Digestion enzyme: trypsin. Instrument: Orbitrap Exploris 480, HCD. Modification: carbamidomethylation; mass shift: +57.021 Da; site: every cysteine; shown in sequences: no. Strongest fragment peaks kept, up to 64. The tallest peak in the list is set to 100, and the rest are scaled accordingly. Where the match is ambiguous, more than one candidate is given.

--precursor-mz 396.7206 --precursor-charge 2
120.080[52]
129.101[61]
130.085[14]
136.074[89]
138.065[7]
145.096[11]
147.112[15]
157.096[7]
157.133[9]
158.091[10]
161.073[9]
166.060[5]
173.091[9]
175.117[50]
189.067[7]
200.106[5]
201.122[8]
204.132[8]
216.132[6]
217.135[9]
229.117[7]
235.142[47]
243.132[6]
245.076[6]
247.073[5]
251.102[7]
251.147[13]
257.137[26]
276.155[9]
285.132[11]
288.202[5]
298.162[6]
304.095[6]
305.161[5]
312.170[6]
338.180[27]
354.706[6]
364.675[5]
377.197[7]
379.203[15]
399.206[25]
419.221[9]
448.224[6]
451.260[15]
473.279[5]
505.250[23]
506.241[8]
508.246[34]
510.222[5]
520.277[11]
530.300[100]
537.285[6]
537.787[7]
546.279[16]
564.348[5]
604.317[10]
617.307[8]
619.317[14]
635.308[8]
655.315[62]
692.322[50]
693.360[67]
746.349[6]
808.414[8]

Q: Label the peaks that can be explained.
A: 136.074 (immonium Y), 158.091 (y1-NH3), 175.117 (y1), 235.142 (a2), 257.137 (y5-NH3^2+), 288.202 (y2), 473.279 (y4), 530.300 (y5), 693.360 (y6)

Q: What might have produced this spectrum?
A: VYGANLR
ID confidence: 0.98
Could also be: none